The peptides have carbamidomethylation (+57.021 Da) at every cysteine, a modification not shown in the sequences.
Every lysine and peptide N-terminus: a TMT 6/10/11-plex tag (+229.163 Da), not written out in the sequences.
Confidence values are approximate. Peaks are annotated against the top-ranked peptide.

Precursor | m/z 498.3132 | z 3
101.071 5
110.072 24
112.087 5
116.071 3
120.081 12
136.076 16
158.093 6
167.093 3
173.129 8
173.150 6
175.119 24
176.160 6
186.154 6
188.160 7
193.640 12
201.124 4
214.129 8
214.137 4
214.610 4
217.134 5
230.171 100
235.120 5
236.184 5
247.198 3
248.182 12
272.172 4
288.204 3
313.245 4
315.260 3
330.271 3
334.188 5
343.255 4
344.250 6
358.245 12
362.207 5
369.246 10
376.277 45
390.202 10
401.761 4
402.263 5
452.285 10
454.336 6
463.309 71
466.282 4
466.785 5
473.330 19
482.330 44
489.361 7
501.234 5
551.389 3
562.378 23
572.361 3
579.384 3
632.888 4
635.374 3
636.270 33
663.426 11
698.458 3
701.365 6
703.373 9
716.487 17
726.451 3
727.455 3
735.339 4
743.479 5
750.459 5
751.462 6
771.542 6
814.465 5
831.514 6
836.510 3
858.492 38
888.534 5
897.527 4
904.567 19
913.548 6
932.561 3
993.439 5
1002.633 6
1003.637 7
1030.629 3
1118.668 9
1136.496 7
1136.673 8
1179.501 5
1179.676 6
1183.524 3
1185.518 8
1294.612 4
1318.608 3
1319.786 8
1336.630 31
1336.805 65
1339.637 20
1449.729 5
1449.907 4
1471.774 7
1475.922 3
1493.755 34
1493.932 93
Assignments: cleaved tag = 230.17 | y2 = 463.31 | y1 = 376.28 | b2-NH3 = 482.33 | y3 = 562.38 | b1++ = 193.64 | imm. F = 120.08 | y4 = 663.43 | a7 M+1 = 1003.64 | a7 = 1002.63 | b6-H2O = 913.55 | b6++ M+1 = 466.79 | y5 = 750.46 | imm. R-NH3 = 112.09 | b4 = 743.48 | b6++ = 466.28 | y6 = 897.53 | b3-NH3 = 579.38 | b4-NH3 = 726.45 | b7 = 1030.63
Call: RLPFSTVSK, 99%
Formula: C63[13C]8H119N15[15N]2O17
Matched intensity: 32%
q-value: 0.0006
Source protein: D-2-hydroxyglutarate dehydrogenase, mitochondrial (D2HGDH, Q8N465)
Position in protein: 56-64
Organism: Homo sapiens
Neutral mass: 1491.918 Da

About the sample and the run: The sample originates from Homo sapiens. Recorded for this sample: strain: iPSC line with NKX2-1 GFP and SFTPC tdTomato reporters; material: iPSC-derived alveolar epithelial type 2 cells; genotype: doxycycline-inducible KRAS G12D in AAVS1; extract: whole proteome; tmt mix: doxycycline vs vehicle. The protein sample was treated with trypsin for digestion. Run on Q Exactive HF-X. Note that fragments of known charge are reported as if singly charged.